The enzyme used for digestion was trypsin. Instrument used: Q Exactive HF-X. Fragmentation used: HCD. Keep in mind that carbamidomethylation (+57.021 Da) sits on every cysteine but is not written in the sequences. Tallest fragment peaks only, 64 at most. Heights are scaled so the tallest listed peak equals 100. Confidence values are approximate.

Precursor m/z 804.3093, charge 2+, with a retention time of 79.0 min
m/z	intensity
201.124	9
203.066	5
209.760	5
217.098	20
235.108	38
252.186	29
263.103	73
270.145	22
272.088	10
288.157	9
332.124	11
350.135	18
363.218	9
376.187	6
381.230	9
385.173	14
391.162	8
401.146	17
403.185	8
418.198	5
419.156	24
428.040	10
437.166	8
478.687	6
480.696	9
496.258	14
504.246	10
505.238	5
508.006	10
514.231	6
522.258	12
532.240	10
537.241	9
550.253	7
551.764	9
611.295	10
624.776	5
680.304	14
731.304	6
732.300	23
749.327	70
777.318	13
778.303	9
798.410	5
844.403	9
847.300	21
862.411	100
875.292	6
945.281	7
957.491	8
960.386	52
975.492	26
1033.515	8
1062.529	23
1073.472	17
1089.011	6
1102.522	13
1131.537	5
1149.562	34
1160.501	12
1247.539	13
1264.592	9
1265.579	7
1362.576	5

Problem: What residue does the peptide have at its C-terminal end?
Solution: K, that is, lysine.

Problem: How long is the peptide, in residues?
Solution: The peptide is 13 residues long.

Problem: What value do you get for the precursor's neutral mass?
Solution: Multiplying (m/z − 1.00728) by 2 gives a neutral mass of 1606.604 Da.

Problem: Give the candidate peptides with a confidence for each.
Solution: FDSSLLS[+79.9663]S[+79.9663]DDETK[+4.0251], 0.99

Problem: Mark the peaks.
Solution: 252.19 y2, 381.23 y3, 496.26 y4, 945.28 y7, 263.10 b2, 350.14 b3, 437.17 b4, 550.25 b5, 363.22 y3-H2O, 680.30 y6-H3PO4, 847.30 y7-H3PO4, 960.39 y8-H3PO4, 480.70 y8-H3PO4(2+), 1073.47 y9-H3PO4, 537.24 y9-H3PO4(2+), 1160.50 y10-H3PO4, 1247.54 y11-H3PO4, 1362.58 y12-H3PO4, 332.12 b3-H2O, 419.16 b4-H2O, 532.24 b5-H2O, 235.11 a2, 522.26 a5, 201.12 int SL, 203.07 int DS, 270.15 int SSL-H2O, 288.16 int SSL, 403.19 int DSSL

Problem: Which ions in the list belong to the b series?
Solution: b2, b3, b4 and b5.

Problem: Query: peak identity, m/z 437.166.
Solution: The identity of the m/z 437.166 peak is b4: the first 4 residues (FDSS), charge 1+.

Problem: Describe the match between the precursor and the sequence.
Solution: theoretical_mz=804.3068; error=+3.1 ppm.

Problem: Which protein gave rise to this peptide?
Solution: DNA excision repair protein ERCC-5 (ERCC5, P28715), residues 556 to 568.